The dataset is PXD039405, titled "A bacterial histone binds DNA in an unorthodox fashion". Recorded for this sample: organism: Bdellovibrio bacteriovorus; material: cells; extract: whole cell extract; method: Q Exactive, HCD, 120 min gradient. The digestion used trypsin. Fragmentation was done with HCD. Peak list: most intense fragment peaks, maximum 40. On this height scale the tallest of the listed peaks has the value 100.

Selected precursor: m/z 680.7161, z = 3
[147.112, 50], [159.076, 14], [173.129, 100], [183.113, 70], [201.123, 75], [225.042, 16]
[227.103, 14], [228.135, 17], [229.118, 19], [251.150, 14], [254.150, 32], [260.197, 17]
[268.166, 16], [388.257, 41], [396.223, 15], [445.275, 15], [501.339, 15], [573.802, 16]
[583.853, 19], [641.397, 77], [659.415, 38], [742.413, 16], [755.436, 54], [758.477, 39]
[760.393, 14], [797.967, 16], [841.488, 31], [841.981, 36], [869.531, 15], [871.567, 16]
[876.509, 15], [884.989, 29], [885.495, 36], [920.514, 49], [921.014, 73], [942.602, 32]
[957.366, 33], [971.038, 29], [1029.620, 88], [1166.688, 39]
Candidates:
#1 VTASSLSDLHSAIVSAIGALK	very high
PTMs: none
Calculated monoisotopic mass: 2039.1263 Da
Precursor mass error: +0.1 ppm
Intensity explained: 79%
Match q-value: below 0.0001
Measured neutral mass: 2039.126 Da
Residues whose order the peaks leave open: L6-L9, S15-A16, G18-A19
Matched peaks: 147.112 [y1], 260.197 [y2], 388.257 [y4], 501.339 [y5], 659.415 [y7], 758.477 [y8], 871.567 [y9], 942.602 [y10], 1029.620 [y11], 1166.688 [y12], 583.853 [y12++], 797.967 [y16++], 841.488 [y17++], 884.989 [y18++], 920.514 [y19++], 971.038 [y20++], 201.123 [b2], 641.397 [y7-H2O], 183.113 [b2-H2O], 254.150 [b3-H2O], 173.129 [a2], 159.076 [internal AS], 229.118 [internal DL], 251.150 [internal LH], 885.495 [y18++ 13C], 921.014 [y19++ 13C]